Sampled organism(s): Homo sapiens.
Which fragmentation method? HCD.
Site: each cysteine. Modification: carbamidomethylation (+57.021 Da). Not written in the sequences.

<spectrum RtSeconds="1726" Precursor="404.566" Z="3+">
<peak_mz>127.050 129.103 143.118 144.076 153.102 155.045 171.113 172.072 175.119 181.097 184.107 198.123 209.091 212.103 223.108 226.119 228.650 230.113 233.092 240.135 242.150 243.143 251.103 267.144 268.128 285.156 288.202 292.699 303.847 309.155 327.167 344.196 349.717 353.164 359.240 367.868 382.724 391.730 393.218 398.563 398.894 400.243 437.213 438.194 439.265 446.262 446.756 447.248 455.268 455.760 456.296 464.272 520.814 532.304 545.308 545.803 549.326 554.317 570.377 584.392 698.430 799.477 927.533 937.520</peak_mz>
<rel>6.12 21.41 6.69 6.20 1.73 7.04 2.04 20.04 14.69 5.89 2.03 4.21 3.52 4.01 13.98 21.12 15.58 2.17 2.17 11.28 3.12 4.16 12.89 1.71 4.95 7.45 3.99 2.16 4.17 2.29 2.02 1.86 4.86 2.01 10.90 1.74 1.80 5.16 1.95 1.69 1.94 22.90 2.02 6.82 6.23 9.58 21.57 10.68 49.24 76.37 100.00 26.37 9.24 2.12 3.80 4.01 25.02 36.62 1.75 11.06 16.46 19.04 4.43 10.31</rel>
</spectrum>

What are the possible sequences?
#1 NGIQTNKPALR, 99%

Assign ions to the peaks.
| m/z | ion |
|---|---|
| 143.118 | int GI-CO |
| 144.076 | a(2) |
| 155.045 | b(2)-NH3 |
| 171.113 | int GI |
| 172.072 | b(2) |
| 175.119 | y(1) |
| 212.103 | int QT-H2O |
| 228.650 | y(4)^2+ |
| 230.113 | int QT |
| 242.150 | int IQ |
| 243.143 | int NK |
| 267.144 | b(3)-H2O |
| 268.128 | b(3)-NH3 |
| 285.156 | b(3) |
| 288.202 | y(2) |
| 292.699 | y(5)^2+ |
| 344.196 | int TNK |
| 349.717 | y(6)^2+ |
| 359.240 | y(3) |
| 391.730 | y(7)-NH3^2+ |
| 398.563 | p-H2O^3+ |
| 398.894 | p-NH3^3+ |
| 400.243 | y(7)^2+ |
| 439.265 | y(4)-NH3 |
| 455.268 | y(8)-H2O^2+ |
| 455.760 | y(8)-NH3^2+ |
| 456.296 | y(4) |
| 464.272 | y(8)^2+ |
| 520.814 | y(9)^2+ |
| 549.326 | y(10)^2+ |
| 584.392 | y(5) |
| 698.430 | y(6) |
| 799.477 | y(7) |
| 927.533 | y(8) |

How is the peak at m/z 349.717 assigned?
The peak at m/z 349.717 comes from y(6)^2+, that is, the last 6 residues (NKPALR), charge 2+.

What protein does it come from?
Syntaxin-5 (STX5, Q13190), residues 76 to 86.

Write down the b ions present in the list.
b2 and b3.